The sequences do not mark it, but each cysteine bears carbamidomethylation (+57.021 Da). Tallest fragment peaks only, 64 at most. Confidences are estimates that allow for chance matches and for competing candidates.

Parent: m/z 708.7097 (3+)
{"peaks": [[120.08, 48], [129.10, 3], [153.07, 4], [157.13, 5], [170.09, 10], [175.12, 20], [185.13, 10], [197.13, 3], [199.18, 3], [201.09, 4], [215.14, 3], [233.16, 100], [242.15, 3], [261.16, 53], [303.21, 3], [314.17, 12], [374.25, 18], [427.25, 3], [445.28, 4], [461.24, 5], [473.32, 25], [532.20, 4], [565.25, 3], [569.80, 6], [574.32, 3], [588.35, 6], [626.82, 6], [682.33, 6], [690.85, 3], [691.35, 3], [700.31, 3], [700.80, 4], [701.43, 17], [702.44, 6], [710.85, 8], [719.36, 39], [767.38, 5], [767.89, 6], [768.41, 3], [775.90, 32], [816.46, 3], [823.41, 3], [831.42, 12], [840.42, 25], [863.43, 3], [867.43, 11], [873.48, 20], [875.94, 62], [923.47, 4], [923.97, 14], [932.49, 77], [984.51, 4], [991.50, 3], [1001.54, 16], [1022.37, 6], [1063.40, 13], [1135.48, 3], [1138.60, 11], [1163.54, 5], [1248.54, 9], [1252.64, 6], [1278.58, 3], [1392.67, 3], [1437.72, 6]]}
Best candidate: FIIAEIGQNHQGDLDVAKR - near certain, 99%
Calculated mass: 2123.1124 Da; Share of listed intensity explained: 86%; Bonds covered: 17 of 18; Protein match: N-acetylneuraminate-9-phosphate synthase (NANS, Q9NR45); Organism: Homo sapiens; Observed mass: 2123.107 Da
Fragment assignments:
120.08 imm(F)
157.13 IA-CO internal
175.12 y1
185.13 IA internal
201.09 AE internal
233.16 a2
261.16 b2
303.21 y2
314.17 IAE internal
374.25 b3
427.25 IIAE internal
445.28 b4
473.32 y4
569.80 y10++
574.32 b5
588.35 y5
626.82 y11++
682.33 y12-NH3++
690.85 y12++
691.35 y12++ 13C
701.43 y6
710.85 y13-NH3++
719.36 y13++
767.38 y14-NH3++
775.90 y14++
816.46 y7
831.42 y15-H2O++
840.42 y15++
867.43 b16-NH3++
873.48 y8
875.94 b16++
923.47 y17-H2O++
923.97 y17-NH3++
932.49 y17++
984.51 y9-NH3
1001.54 y9
1138.60 y10
1252.64 y11
1437.72 y13

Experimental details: Source species: Homo sapiens. Which fragmentation method? HCD.